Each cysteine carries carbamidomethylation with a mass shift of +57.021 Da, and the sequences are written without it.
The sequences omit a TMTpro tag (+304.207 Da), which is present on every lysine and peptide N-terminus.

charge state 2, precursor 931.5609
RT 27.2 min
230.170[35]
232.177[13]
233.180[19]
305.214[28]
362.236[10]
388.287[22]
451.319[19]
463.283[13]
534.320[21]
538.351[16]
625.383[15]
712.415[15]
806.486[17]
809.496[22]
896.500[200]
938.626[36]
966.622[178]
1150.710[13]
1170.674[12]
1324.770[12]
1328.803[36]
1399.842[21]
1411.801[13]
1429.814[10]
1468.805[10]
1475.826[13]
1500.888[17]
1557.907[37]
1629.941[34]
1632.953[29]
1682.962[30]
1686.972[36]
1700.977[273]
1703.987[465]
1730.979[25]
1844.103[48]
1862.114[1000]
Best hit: GTAKPSSSSK [confident]
PTMs: only the fixed ones | Molecular formula: C62[13C]21H143N15[15N]6O25 | Theoretical neutral mass: 1861.1091 Da | Error: -1.0 ppm | Explained intensity: 59% | Bonds covered: 8 of 9 | Precursor neutral mass: 1861.107 Da | Residues the ladder does not order: P5-S6
Interpreted peaks: intact tag 305.214 | b1 362.236 | y1 451.319 | b2 463.283 | b3 534.320 | y2 538.351 | y3 625.383 | y4 712.415 | y6 896.500 | a4 938.626 | b4 966.622 | b6 1150.710 | b8 1324.770 | y7 1328.803 | y8 1399.842 | b9 1411.801 | y9 1500.888 | prec 1862.114

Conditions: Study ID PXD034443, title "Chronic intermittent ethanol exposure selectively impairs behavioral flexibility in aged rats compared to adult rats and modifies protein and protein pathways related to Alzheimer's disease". The origin of the sample is Rattus norvegicus. Sample conditions: material: hippocampus; time: aged (70 weeks old at start); tmt mix: ethanol gavage and water gavage rats; fraction: 14. The proteins underwent trypsin digestion. Which instrument? Q Exactive HF.